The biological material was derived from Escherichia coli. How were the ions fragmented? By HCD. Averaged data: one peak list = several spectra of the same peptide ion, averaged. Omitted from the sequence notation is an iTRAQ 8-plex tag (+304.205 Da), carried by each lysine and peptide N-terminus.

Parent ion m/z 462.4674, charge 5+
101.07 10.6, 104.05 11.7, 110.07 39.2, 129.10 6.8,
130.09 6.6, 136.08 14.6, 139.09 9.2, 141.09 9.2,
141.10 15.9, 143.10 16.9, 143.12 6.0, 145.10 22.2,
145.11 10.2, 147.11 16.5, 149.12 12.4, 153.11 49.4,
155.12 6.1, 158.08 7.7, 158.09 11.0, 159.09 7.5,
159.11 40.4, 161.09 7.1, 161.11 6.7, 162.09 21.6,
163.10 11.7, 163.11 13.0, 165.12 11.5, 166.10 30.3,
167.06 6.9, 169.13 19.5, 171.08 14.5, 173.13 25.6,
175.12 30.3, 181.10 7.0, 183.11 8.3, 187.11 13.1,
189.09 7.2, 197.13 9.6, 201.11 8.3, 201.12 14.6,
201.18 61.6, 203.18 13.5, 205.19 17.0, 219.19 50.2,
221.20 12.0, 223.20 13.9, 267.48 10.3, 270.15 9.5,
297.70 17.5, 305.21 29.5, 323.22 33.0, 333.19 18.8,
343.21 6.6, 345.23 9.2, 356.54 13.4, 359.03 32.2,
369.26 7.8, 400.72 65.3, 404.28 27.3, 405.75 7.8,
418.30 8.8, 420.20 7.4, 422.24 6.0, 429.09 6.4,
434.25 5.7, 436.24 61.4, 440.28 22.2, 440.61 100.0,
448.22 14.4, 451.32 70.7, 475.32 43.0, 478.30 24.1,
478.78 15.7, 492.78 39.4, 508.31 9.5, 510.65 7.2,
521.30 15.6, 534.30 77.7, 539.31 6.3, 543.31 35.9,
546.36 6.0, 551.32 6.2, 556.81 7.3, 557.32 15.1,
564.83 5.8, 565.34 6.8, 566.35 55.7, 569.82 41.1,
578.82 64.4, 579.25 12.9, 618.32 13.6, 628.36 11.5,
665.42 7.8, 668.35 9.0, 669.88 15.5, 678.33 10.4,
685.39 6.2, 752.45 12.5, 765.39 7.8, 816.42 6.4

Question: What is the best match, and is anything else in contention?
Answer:
1. RSHDALTAVTSLSVDK (almost certain, 99%)

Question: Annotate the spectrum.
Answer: 451.32 = y1; 566.35 = y2; 665.42 = y3; 752.45 = y4; 343.21 = b3++; 400.72 = b4++; 267.48 = b4+++; 436.24 = b5++; 492.78 = b6++; 543.31 = b7++; 578.82 = b8++; 628.36 = b9++; 534.30 = b7-H2O++; 569.82 = b8-H2O++; 669.88 = b10-H2O++; 110.07 = imm(H); 305.21 = tag ion

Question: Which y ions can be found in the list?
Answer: y1, y2, y3 and y4.

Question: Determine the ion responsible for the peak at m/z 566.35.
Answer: m/z 566.35 is identified as y2, representing the last 2 residues (DK), charge 1+.